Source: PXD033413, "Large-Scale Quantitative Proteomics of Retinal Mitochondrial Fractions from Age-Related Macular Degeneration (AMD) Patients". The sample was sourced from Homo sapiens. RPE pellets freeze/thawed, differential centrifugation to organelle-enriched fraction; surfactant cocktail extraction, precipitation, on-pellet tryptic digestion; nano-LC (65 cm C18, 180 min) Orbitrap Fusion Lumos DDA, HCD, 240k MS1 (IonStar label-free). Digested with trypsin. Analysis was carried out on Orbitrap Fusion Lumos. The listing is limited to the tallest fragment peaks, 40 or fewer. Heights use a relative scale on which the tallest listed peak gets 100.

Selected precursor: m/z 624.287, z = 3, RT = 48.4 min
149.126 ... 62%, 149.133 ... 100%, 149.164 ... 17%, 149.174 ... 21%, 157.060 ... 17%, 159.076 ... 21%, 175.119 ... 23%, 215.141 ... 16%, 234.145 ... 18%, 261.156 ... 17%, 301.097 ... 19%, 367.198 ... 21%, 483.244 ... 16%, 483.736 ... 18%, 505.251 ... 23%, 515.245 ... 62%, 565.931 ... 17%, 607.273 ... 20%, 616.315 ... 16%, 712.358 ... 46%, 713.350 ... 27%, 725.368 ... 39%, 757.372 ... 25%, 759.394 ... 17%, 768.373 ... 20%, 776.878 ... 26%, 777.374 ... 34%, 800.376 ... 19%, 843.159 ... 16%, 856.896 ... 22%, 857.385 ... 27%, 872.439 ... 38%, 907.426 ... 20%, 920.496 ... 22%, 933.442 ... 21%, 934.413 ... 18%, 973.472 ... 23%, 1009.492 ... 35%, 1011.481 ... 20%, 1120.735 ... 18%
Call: ASC(+57.02)ESDVLHFTSTTTSK
Probability correct: 0.90
Formula: C77H123N21O31S
Theoretical neutral mass: 1869.8415 Da
Share of listed intensity explained: 32%
Bond coverage: 7 of 16
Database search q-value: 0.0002
Protein match: Insulin-like growth factor 1 receptor (IGF1R, P08069)
Position in protein: 486-502
Ions assigned: b2 159.08 | y2 234.15 | b3-H2O 301.10 | y9²⁺ 505.25 | y13²⁺ 712.36 | y7 725.37 | y14-NH3²⁺ 768.37 | y14²⁺ 776.88 | y14²⁺ M+1 777.37 | y15²⁺ 856.90 | y8 872.44 | y9 1009.49